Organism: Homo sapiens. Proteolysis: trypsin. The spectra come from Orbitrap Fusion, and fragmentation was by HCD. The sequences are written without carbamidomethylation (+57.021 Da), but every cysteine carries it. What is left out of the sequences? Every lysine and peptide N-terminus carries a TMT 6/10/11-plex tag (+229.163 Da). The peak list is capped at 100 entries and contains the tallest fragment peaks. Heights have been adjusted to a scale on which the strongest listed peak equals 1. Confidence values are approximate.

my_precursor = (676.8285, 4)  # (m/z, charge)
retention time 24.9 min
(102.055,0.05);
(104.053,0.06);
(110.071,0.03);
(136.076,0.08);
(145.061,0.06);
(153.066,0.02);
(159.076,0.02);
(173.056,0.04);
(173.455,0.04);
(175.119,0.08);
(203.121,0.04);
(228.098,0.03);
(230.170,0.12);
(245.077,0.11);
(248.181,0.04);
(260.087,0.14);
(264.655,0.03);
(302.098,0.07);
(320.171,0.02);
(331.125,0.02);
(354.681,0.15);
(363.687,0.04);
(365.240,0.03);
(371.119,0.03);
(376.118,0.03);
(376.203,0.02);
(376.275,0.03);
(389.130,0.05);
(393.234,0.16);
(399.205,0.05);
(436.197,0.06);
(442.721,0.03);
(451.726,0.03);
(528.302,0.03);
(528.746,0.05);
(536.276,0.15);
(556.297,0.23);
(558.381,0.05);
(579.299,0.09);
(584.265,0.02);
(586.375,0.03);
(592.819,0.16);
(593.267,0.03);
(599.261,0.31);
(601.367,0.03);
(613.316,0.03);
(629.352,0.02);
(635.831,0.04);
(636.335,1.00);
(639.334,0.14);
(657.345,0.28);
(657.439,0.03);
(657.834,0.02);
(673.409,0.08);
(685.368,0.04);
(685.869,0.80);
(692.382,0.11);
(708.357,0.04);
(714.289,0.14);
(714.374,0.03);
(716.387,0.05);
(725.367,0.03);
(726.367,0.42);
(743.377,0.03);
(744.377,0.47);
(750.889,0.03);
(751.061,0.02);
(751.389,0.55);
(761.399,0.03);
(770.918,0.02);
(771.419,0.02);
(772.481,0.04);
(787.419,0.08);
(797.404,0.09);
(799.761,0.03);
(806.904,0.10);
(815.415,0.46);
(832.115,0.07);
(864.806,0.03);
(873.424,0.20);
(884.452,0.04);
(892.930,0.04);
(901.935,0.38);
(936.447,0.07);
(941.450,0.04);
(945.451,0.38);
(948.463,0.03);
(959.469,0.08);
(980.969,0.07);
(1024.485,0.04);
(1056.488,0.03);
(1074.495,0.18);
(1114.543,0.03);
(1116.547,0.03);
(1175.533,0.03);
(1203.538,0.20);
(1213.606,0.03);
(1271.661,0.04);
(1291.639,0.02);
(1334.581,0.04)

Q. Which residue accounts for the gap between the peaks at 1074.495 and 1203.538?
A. Subtraction gives 129.043, which matches the residue mass of glutamate (E) (129.043).

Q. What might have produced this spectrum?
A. YYTSASGDEMVSLKDYCTR
P(correct): 99%

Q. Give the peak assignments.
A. 102.055 Imm-E; 104.053 Imm-M; 136.076 Imm-Y; 145.061 internal-SG; 159.076 internal-SA; 173.056 internal-GD; 175.119 y1; 230.170 intact tag; 245.077 internal-DE; 260.087 internal-SGD; 302.098 internal-GDE; 331.125 internal-ASGD; 365.240 a1; 376.118 internal-DEM; 389.130 internal-SGDE; 393.234 b1; 436.197 y3; 528.302 a2; 536.276 y6(2+); 556.297 b2; 558.381 internal-SLK; 586.375 internal-LKD; 592.819 y7(2+); 599.261 y4; 629.352 a3; 636.335 y8(2+); 639.334 b3-18; 657.345 b3; 673.409 internal-SLKD; 685.869 y9(2+); 714.289 y5; 716.387 a4; 726.367 b4-18; 744.377 b4; 751.389 y10(2+); 787.419 a5; 797.404 b5-18; 806.904 y11-18(2+); 815.415 b5; 873.424 y12(2+); 892.930 y13-18(2+); 901.935 y13(2+); 936.447 y14-18(2+); 941.450 b7-18; 945.451 y14(2+); 959.469 b7; 980.969 y15(2+); 1024.485 y16(2+); 1056.488 b8-18; 1074.495 b8; 1203.538 b9; 1271.661 y8; 1334.581 b10

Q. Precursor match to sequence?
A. A theoretical m/z of 676.8304 puts the error at -2.8 ppm.

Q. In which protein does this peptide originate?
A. Heat shock protein HSP 90-alpha (HSP90AA1, P07900), residues 465 to 483.